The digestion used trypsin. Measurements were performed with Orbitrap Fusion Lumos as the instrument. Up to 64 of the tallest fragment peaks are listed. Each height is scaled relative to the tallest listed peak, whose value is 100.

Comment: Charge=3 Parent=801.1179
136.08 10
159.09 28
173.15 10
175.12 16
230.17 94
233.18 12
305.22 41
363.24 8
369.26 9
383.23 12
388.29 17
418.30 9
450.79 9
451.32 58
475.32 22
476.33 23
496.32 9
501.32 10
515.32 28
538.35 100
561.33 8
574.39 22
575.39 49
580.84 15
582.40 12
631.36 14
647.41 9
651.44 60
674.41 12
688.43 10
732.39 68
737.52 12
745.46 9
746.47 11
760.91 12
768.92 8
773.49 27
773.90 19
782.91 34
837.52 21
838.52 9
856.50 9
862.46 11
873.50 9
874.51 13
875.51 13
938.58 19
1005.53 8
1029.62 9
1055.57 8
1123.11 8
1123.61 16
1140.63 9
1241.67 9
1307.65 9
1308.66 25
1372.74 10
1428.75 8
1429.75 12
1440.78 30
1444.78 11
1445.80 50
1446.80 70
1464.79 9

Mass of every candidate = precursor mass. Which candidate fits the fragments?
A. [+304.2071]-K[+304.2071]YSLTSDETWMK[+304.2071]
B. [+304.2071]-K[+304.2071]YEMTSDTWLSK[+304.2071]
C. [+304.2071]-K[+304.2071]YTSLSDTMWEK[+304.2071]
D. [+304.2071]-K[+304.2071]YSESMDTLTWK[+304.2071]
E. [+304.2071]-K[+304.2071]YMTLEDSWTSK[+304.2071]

Result: B, [+304.2071]-K[+304.2071]YEMTSDTWLSK[+304.2071]. Matching b and y ions: 4 for A, 16 for B, 5 for C, 4 for D and 5 for E.

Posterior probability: 0.99
Peak annotations: 136.08 immonium Y, 159.09 immonium W, 305.22 cleaved tag, 369.26 b1^2, 450.79 b2^2, 451.32 y1, 515.32 b3^2, 538.35 y2, 580.84 b4^2, 631.36 b5^2, 651.44 y3, 732.39 b7^2, 737.52 b1, 773.90 b8-18^2, 782.91 b8^2, 837.52 y4, 938.58 y5, 1029.62 b3, 1123.61 y7-17, 1140.63 y7, 1241.67 y8